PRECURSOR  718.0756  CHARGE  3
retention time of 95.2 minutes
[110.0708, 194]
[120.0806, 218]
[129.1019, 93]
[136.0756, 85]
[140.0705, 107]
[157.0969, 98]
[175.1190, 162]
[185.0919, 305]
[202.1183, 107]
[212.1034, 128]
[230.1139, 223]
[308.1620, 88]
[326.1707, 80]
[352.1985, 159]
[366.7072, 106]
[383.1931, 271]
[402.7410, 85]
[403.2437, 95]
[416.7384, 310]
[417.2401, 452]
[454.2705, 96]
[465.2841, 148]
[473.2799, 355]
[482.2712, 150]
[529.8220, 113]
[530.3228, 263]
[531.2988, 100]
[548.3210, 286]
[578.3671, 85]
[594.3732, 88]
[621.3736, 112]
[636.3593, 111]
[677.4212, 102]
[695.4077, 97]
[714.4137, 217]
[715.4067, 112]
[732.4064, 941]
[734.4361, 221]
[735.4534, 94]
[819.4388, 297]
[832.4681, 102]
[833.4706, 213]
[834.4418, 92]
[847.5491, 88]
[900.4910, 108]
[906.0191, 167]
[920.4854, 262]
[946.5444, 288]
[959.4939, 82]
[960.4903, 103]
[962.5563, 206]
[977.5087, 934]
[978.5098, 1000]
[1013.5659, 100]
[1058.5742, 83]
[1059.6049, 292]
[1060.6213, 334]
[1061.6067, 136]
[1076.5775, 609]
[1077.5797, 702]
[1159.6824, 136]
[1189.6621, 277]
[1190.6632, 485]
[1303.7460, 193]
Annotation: 110.0708 immonium H; 129.1019 int. GV-CO; 136.0756 immonium Y; 157.0969 int. GV; 175.1190 y(1)+; 185.0919 int. SP; 202.1183 a(2)+; 212.1034 b(2)-H2O+; 230.1139 b(2)+; 326.1707 b(3)-NH3+; 352.1985 int. LTH; 366.7072 y(6)++; 383.1931 b(4)-NH3+; 416.7384 b(8)-H2O++; 465.2841 int. LTHL; 473.2799 b(9)-H2O++; 529.8220 b(10)-H2O++; 531.2988 y(4)-NH3+; 548.3210 y(4)+; 695.4077 b(7)-H2O+; 732.4064 y(6)+; 819.4388 y(7)+; 832.4681 b(8)-H2O+; 920.4854 y(8)+; 946.5444 b(9)-NH3+; 959.4939 y(9)-H2O+; 960.4903 y(9)-NH3+; 977.5087 y(9)+; 978.5098 y(9)+ 13C; 1058.5742 y(10)-H2O+; 1076.5775 y(10)+; 1077.5797 y(10)+ 13C; 1189.6621 y(11)+
Match: QTLGVLTHLLVGTSPSPLYR [0.90]
Mass error: -0.1 ppm
Cleavages seen: 9 of 19
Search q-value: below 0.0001
Source protein: Peptidase M16 inactive domain-containing protein (TGME49_227948, S8G6E0)
Location: 535-554
Order not fixed by the main ion series: Q1-T2, L3-L9, P15-S16, P17-Y19

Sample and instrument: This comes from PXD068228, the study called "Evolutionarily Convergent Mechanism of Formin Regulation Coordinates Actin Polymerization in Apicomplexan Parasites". Sample source (organism): Toxoplasma gondii ME49. Conditions of this sample: strain: ME49; extract: in-gel tryptic digest. Proteins were digested with trypsin. MS/MS acquired on Orbitrap Eclipse.